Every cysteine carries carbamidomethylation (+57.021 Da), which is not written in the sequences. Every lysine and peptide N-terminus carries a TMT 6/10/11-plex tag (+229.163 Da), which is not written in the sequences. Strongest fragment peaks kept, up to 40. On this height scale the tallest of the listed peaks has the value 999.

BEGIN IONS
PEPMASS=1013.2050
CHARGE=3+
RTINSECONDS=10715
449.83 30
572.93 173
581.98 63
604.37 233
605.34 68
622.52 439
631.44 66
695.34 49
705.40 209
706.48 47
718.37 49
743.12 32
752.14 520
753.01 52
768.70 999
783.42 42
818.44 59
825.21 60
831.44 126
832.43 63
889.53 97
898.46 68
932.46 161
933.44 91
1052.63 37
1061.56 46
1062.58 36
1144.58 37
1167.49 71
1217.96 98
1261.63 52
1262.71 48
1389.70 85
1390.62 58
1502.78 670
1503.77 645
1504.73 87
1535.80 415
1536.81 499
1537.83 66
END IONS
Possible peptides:
1. NENPVDYTVQIPPSTTYAITPMK (confidence 99%)
PTMs: only the fixed ones; Calculated mass: 3036.5884 Da; Precursor error: +1.6 ppm; Share of listed intensity explained: 71%; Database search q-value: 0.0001; Measured neutral mass: 3036.593 Da
Identified fragments: 572.93 b(8)-18^2+; 604.37 y(3); 605.34 y(3) 13C; 695.34 b(10)^2+; 705.40 y(4); 706.48 y(4) 13C; 743.12 b(11)-18^2+; 752.14 b(11)^2+; 768.70 y(12)^2+; 783.42 b(5); 818.44 y(5); 825.21 y(13)^2+; 889.53 y(6); 898.46 b(6); 1052.63 y(7); 1144.58 b(8)-18; 1217.96 b(20)^2+; 1261.63 b(9); 1262.71 b(9) 13C; 1389.70 b(10); 1390.62 b(10) 13C; 1502.78 b(11); 1503.77 b(11) 13C; 1535.80 y(12)

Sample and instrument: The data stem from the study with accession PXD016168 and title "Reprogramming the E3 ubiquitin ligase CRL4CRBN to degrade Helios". The sample under study is from Homo sapiens. Digestion enzyme: trypsin. For these measurements the instrument was Orbitrap Fusion Lumos and fragmentation was done by CID. Fragment m/z values are accurate only to about 0.5.